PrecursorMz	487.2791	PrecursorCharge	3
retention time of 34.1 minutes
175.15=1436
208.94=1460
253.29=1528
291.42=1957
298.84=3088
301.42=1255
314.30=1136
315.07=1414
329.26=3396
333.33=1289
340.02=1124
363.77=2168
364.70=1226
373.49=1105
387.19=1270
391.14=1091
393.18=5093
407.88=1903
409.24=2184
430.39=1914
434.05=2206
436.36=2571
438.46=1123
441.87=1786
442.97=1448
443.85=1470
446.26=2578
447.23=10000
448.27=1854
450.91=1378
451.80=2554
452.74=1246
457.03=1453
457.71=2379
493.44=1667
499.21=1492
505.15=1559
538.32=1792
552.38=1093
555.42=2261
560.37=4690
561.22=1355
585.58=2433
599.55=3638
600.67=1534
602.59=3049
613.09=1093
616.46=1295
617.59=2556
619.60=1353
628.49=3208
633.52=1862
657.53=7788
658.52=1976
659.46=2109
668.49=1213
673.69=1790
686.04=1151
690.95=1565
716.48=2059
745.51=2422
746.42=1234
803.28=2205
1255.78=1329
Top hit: (cam)-LRFKGGSPLNTGR
Conf.: 70%
Close rivals: LRFK(cam)GGSPLNTGR, 5%
Same sequence; the site is what is uncertain.
Interpreted peaks under the best match: 175.15: y1 | 329.26: y6(2+) | 333.33: y3 | 441.87: b8-H2O(2+) | 446.26: a3 | 447.23: y4 | 448.27: y4+i | 450.91: b8(2+) | 555.42: b10-H2O(2+) | 560.37: y5 | 561.22: y5+i | 602.59: b4 | 657.53: y6 | 658.52: y6+i | 659.46: b5 | 716.48: b6

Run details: The sample was sourced from Mus musculus. Sample details: material: heart ventricle lysate. Digest: trypsin. Precursors were fragmented using CID; instrument: LTQ Orbitrap Discovery. MS2 resolution: low (0.5 m/z tolerance).